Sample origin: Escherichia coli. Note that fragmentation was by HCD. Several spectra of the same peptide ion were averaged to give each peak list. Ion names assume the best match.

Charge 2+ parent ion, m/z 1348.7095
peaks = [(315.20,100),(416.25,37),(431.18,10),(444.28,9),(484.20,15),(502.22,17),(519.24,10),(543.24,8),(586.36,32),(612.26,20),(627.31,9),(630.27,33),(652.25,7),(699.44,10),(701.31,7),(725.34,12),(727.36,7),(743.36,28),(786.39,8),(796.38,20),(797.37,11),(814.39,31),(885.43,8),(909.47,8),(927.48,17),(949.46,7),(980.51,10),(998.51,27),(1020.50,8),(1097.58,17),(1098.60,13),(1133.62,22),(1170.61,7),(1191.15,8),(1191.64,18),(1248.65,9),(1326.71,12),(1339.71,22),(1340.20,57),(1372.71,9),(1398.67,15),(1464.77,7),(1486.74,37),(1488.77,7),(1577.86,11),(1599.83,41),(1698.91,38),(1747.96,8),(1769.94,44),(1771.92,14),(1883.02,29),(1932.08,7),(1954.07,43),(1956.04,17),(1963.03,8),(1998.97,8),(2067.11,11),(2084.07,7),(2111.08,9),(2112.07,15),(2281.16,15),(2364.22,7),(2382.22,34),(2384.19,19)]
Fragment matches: y3 at 315.20; y4 at 416.25; y6 at 586.36; y7 at 699.44; y14 at 1464.77; y15 at 1577.86; y17 at 1747.96; y19 at 1932.08; y23^2 at 1191.15; y24^2 at 1248.65; b6 at 652.25; b9 at 949.46; b10 at 1020.50; b20 at 2111.08; b22 at 2281.16; b23 at 2382.22; b23-18 at 2364.22; prec-18^2 at 1339.71; prec-17^2 at 1340.20; y23^2 13C at 1191.64; b20 13C at 2112.07
Possible peptides:
#1 SLDDAQIALAVINTTYASQIGLTPAK plus a sodium ion in place of a proton (+21.982 Da), site not determined	90%
Protein: D-methionine-binding lipoprotein MetQ (metQ, P28635)